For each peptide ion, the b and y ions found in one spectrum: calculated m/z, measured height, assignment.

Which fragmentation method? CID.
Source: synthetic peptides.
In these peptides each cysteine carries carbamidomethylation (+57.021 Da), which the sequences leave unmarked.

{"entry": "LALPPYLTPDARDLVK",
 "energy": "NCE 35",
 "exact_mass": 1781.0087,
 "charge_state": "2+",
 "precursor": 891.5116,
 "mz": [742.909, 799.451, 701.430, 913.510, 1014.558, 818.459, 869.513, 1387.758, 768.465, 768.925, 1484.811, 1127.642, 1081.593, 694.383, 655.381, 1635.911, 1423.758, 834.970, 1536.842, 816.457, 564.325, 645.856, 1290.705, 712.383, 359.265, 630.393, 298.213, 474.292, 1152.630, 1308.731, 395.265, 457.259, 966.566, 654.869, 492.318, 1597.895, 1668.932],
 "I": [100, 15, 9, 9, 8, 8, 8, 7, 6, 6, 6, 4, 3, 3, 2, 2, 2, 1, 1, 1, 1, 1, 1, 1, 1, 1, 1, 1, 1, 1, 1, 1, 1, 1, 1, 1, 1],
 "ion": ["y13 2+", "y14 2+", "y6", "y8", "y9", "b15 2+", "b8", "y12", "b7", "b14 2+", "y13", "y10", "b10", "y12 2+", "b6", "b15", "b13", "y15 2+", "b14", "y7", "y10 2+", "y11 2+", "y11", "b13 2+", "y3", "y5", "b3", "y4", "b11", "b12", "b4", "y8 2+", "b9", "b12 2+", "b5", "y14", "y15"]}

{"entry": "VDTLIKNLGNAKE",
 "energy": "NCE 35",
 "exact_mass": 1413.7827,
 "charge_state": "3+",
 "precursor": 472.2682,
 "mz": [600.851, 493.785, 518.257, 461.235, 658.364, 215.103, 550.327, 437.243, 316.150, 316.174, 449.274, 429.234, 542.318, 634.372, 784.456, 631.341, 392.732, 347.193, 745.384, 373.196, 148.060, 670.413, 534.806, 335.710, 276.155, 259.632, 897.540, 231.121, 1139.642, 954.562, 986.563, 1068.605, 873.479],
 "I": [100, 77, 38, 26, 24, 22, 22, 18, 9, 9, 7, 7, 7, 4, 4, 4, 3, 3, 3, 3, 2, 2, 2, 1, 1, 1, 1, 1, 1, 1, 1, 1, 1],
 "ion": ["y11 2+", "y9 2+", "y5", "y4", "y12 2+", "b2", "y10 2+", "y8 2+", "b3", "y6 2+", "b8 2+", "b4", "b5", "b12 2+", "b7", "y6", "b7 2+", "y3", "y7", "y7 2+", "y1", "b6", "b10 2+", "b6 2+", "y2", "y5 2+", "b8", "y4 2+", "b11", "b9", "y9", "b10", "y8"]}

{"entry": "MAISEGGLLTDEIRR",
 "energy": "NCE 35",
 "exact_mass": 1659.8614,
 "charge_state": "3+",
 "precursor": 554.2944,
 "mz": [729.899, 673.357, 765.418, 565.320, 203.085, 316.169, 175.119, 532.244, 536.809, 403.201, 573.347, 451.756, 508.298, 395.214, 287.177, 589.265, 743.882, 444.304, 222.656, 688.374, 759.371, 646.286, 331.220, 973.502, 1088.529, 789.421, 344.690, 872.455, 902.505, 1015.589, 166.114, 1072.611, 1129.632, 1217.572],
 "I": [100, 63, 40, 22, 12, 8, 6, 2, 2, 2, 1, 1, 1, 1, 1, 1, 1, 1, 1, 1, 1, 1, 1, 1, 1, 1, 1, 1, 1, 1, 1, 1, 1, 1],
 "ion": ["y13 2+", "y12 2+", "y14 2+", "y10 2+", "b2", "b3", "y1", "b5", "y9 2+", "b4", "y4", "y7 2+", "y8 2+", "y6 2+", "y4 2+", "b6", "b14 2+", "y3", "y3 2+", "y5", "b8", "b7", "y2", "b10", "b11", "y6", "y5 2+", "b9", "y7", "y8", "y2 2+", "y9", "y10", "b12"]}

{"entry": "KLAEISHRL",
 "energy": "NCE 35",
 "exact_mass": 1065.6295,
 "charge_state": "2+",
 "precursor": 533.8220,
 "mz": [825.458, 469.775, 512.294, 625.378, 938.542, 468.275, 425.262, 413.233, 754.421, 555.350, 442.266, 242.186, 377.714, 288.203, 313.193, 313.223, 779.441, 642.382, 278.179, 935.542, 321.695],
 "I": [100, 78, 65, 56, 42, 39, 32, 31, 29, 14, 11, 7, 6, 6, 6, 6, 5, 5, 1, 1, 1],
 "ion": ["y7", "y8 2+", "y4", "y5", "y8", "b8 2+", "y3", "y7 2+", "y6", "b5", "b4", "b2", "y6 2+", "y2", "y5 2+", "b3", "b7", "b6", "b5 2+", "b8", "b6 2+"]}

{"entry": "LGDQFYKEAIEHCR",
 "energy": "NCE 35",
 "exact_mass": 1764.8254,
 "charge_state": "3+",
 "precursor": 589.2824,
 "mz": [826.878, 798.367, 601.251, 676.824, 472.209, 583.298, 740.854, 603.290, 561.267, 526.756, 714.335, 1052.505, 521.759, 335.150, 357.671, 393.190, 716.349, 724.330, 286.140, 785.372, 491.237, 914.415, 236.608, 796.364, 457.711, 414.198, 981.468, 301.129, 1165.589, 852.425, 1294.631, 175.119, 426.716, 1042.510, 171.113, 1205.573],
 "I": [100, 53, 49, 42, 38, 33, 28, 28, 26, 18, 18, 15, 14, 14, 13, 11, 10, 10, 9, 9, 9, 8, 7, 7, 6, 6, 5, 5, 3, 3, 2, 2, 2, 1, 1, 1],
 "ion": ["y13 2+", "y12 2+", "y4", "y10 2+", "y3", "b10 2+", "y11 2+", "y9 2+", "b5", "b9 2+", "y5", "b9", "y8 2+", "y2", "y5 2+", "y6 2+", "b12 2+", "b6", "b3", "y6", "b8 2+", "y7", "y3 2+", "b13 2+", "y7 2+", "b4", "b8", "y4 2+", "b10", "b7", "b11", "y1", "b7 2+", "y8", "b2", "y9"]}

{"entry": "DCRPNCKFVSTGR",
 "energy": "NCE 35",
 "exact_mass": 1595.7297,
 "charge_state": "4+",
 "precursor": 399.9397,
 "mz": [441.231, 420.220, 494.575, 333.188, 389.198, 589.266, 477.745, 539.732, 276.065, 232.140, 393.180, 360.157, 432.166, 583.293, 175.119, 422.190, 356.847, 455.873, 466.197, 534.766, 519.289, 216.587, 322.134, 210.614, 529.219, 311.134, 666.357, 632.782, 167.098, 260.148, 318.832, 265.113, 643.262, 803.292, 402.150, 931.387, 661.343, 683.306, 954.483, 741.359, 794.452],
 "I": [100, 90, 73, 68, 67, 34, 31, 27, 26, 25, 24, 24, 23, 22, 20, 19, 17, 17, 16, 15, 14, 14, 13, 9, 7, 6, 5, 5, 4, 4, 4, 3, 3, 2, 2, 1, 1, 1, 1, 1, 1],
 "ion": ["y11 3+", "y4", "y12 3+", "y3", "y10 3+", "b9 2+", "y8 2+", "b8 2+", "b2", "y2", "b9 3+", "b8 3+", "b3", "y10 2+", "y1", "b10 3+", "y9 3+", "b11 3+", "b7 2+", "y9 2+", "y5", "b3 2+", "b5 2+", "y4 2+", "b4", "b7 3+", "y6", "b10 2+", "y3 2+", "y5 2+", "y8 3+", "b4 2+", "b5", "b6", "b6 2+", "b7", "y11 2+", "b11 2+", "y8", "y12 2+", "y7"]}

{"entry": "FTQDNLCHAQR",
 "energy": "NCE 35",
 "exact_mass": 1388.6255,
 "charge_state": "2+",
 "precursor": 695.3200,
 "mz": [671.304, 898.431, 511.274, 621.786, 1013.458, 571.262, 784.388, 374.215, 1016.425, 1087.463, 1215.521, 492.209, 1141.517, 303.178, 719.336, 449.719, 507.233, 606.252, 879.367, 249.123, 377.182, 544.235, 608.264, 1242.564, 336.156, 392.698],
 "I": [100, 74, 67, 61, 55, 48, 36, 35, 29, 24, 23, 19, 19, 17, 10, 9, 7, 7, 5, 3, 2, 2, 2, 1, 1, 1],
 "ion": ["y5", "y7", "y4", "y10 2+", "y8", "y9 2+", "y6", "y3", "b8", "b9", "b10", "b4", "y9", "y2", "b6", "y7 2+", "y8 2+", "b5", "b7", "b2", "b3", "b9 2+", "b10 2+", "y10", "y5 2+", "y6 2+"]}